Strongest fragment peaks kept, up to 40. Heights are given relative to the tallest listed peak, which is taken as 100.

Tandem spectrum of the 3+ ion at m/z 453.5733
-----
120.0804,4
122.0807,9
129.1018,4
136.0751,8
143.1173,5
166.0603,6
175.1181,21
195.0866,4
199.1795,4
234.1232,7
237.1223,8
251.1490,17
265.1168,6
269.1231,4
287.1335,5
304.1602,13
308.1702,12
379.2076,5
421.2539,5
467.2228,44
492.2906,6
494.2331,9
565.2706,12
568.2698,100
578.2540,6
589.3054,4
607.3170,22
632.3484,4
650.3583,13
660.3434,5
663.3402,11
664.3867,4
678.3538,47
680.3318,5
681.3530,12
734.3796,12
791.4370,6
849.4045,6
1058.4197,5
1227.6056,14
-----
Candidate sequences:
  IHGLADALTYER [very high, 99%]
PTMs: none
Molecular formula: C60H95N17O19
Theoretical neutral mass: 1357.6990 Da
Intensity explained: 82%
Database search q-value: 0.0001
Order not fixed by the main ion series: I1-H2
Peak labels: 136.0751: imm(Y), 175.1181: y1, 195.0866: HG internal, 237.1223: TY-CO internal, 251.1490: b2, 265.1168: TY internal, 287.1335: y2-NH3, 304.1602: y2, 308.1702: b3, 379.2076: HGLA internal, 421.2539: b4, 467.2228: y3, 492.2906: b5, 568.2698: y4, 589.3054: b6-H2O, 607.3170: b6, 650.3583: a7, 660.3434: b7-H2O, 663.3402: y5-H2O, 678.3538: b7, 681.3530: y5, 734.3796: y6-H2O, 791.4370: b8, 849.4045: y7-H2O, 1227.6056: y11-H2O

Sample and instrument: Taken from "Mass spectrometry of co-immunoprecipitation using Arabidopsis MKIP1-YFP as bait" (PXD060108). The sample was taken from Arabidopsis thaliana. Experimental condition: strain: Col-0; extract: anti-YFP co-immunoprecipitate. Digestion protease: trypsin. The mass spectrometer was Q Exactive. Where isotope peaks gave a fragment's charge, it was converted to its singly charged m/z.